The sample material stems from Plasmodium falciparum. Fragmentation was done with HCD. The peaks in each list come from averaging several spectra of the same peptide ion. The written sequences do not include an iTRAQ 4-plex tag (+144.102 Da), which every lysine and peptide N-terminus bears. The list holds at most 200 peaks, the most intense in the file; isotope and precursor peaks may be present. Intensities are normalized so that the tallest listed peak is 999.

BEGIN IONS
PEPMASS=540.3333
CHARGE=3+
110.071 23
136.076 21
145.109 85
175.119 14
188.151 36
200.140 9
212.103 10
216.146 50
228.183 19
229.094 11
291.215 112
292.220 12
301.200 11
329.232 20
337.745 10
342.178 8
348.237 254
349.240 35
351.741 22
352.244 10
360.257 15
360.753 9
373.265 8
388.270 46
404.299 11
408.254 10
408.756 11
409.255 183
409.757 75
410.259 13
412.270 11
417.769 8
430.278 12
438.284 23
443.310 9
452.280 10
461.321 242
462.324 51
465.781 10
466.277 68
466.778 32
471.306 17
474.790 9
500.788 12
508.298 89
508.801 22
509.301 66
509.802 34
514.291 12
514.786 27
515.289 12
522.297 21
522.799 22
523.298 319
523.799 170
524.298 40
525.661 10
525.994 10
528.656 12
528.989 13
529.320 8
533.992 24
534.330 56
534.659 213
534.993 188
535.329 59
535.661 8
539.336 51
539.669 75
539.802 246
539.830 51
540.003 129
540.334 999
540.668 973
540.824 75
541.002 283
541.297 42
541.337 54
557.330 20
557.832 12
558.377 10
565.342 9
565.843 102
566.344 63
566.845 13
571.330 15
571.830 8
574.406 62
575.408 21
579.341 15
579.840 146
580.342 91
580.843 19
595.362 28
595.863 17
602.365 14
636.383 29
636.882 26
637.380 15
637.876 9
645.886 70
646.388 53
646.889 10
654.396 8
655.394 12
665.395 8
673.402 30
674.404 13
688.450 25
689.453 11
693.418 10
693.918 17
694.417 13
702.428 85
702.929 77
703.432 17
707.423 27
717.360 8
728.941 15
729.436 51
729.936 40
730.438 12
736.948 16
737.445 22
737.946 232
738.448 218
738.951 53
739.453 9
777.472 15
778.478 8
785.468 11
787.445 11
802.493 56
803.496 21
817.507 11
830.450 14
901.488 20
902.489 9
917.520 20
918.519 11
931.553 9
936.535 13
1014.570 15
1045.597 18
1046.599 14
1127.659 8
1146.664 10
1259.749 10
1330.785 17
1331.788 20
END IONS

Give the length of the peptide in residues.
Its length is 11 residues.

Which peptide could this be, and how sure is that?
ALTKDNNLLGK (secure)

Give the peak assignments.
parent+++ = 540.33 | parent+++ M+1 = 540.67 | b(7)++ = 523.30 | parent+++ M+2 = 541.00 | y(2) = 348.24 | y(3) = 461.32 | parent-NH3+++ = 534.66 | parent-NH3+++ M+1 = 534.99 | b(5)++ = 409.26 | b(7)++ M+1 = 523.80 | b(8)++ = 579.84 | y(1) = 291.22 | b(8)++ M+1 = 580.34 | y(10)++ = 702.43 | intact tag = 145.11 | y(10)++ M+1 = 702.93 | b(5)++ M+1 = 409.76 | y(9)++ = 645.89 | b(6)++ = 466.28 | y(4) = 574.41 | parent-NH3+++ M+2 = 535.33 | y(6) = 802.49 | parent-H2O+++ = 534.33 | parent+++ M+3 = 541.34 | y(9)++ M+1 = 646.39 | y(3) M+1 = 462.32 | b(1) = 216.15 | b(7)++ M+2 = 524.30 | a(1) = 188.15 | y(2) M+1 = 349.24 | b(6)++ M+1 = 466.78 | b(9)++ = 636.38 | y(8)++ = 595.36 | b(7)-NH3++ = 514.79 | b(9)++ M+1 = 636.88 | y(5) = 688.45 | b(4)++ = 351.74 | y(6) M+1 = 803.50 | y(4) M+1 = 575.41 | b(2) = 329.23 | y(7) = 917.52 | b(8)++ M+2 = 580.84 | b(7) = 1045.60 | y(8)++ M+1 = 595.86 | y(10)-NH3++ = 693.92 | y(10)++ M+2 = 703.43 | b(9)++ M+2 = 637.38 | b(8)-NH3++ = 571.33 | b(7) M+1 = 1046.60 | internal LTKD = 602.37 | y(10)-NH3++ M+1 = 694.42 | b(5)++ M+2 = 410.26 | y(1) M+1 = 292.22 | b(7)-NH3++ M+1 = 515.29 | b(3) = 430.28 | b(7)-H2O++ = 514.29 | y(7) M+1 = 918.52 | y(6)-NH3 = 785.47 | y(5) M+1 = 689.45 | internal NN = 229.09 | b(3)-H2O = 412.27 | b(5) = 817.51 | y(9)++ M+2 = 646.89 | b(4)++ M+1 = 352.24 | y(10)-H2O++ = 693.42 | b(9)++ M+3 = 637.88 | y(3)-H2O = 443.31 | b(6) = 931.55 | parent-NH3+++ M+3 = 535.66 | internal NNL = 342.18 | b(8)-NH3++ M+1 = 571.83